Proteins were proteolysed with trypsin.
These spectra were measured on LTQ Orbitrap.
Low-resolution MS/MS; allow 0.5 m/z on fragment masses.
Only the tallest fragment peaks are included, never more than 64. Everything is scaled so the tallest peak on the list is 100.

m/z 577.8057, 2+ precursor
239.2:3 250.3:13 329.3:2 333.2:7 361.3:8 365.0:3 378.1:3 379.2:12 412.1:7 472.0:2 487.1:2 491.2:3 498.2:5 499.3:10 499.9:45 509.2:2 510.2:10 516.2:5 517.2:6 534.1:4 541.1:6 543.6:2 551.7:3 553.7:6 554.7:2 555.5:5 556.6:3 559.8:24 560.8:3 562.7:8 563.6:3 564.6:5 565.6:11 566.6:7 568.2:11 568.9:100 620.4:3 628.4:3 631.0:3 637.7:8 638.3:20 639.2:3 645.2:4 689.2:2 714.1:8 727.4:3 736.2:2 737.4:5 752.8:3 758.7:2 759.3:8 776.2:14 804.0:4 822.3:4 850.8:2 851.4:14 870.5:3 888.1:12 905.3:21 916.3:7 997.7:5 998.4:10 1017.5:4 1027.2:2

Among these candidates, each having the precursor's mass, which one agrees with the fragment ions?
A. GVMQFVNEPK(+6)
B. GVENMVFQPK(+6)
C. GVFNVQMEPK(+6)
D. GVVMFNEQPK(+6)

Option C. How many b and y ions match? 7 for A, 5 for B, 12 for C and 6 for D.

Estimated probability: 99%
Peak labels: 250.3 y(2), 379.2 y(3), 499.3 b(5)-H2O, 499.9 y(8)^2+, 510.2 y(4), 517.2 b(5), 568.9 parent-H2O^2+, 628.4 b(6)-NH3, 638.3 y(5), 639.2 y(5) isotope, 645.2 b(6), 737.4 y(6), 759.3 b(7)-NH3, 776.2 b(7), 851.4 y(7), 905.3 b(8), 998.4 y(8)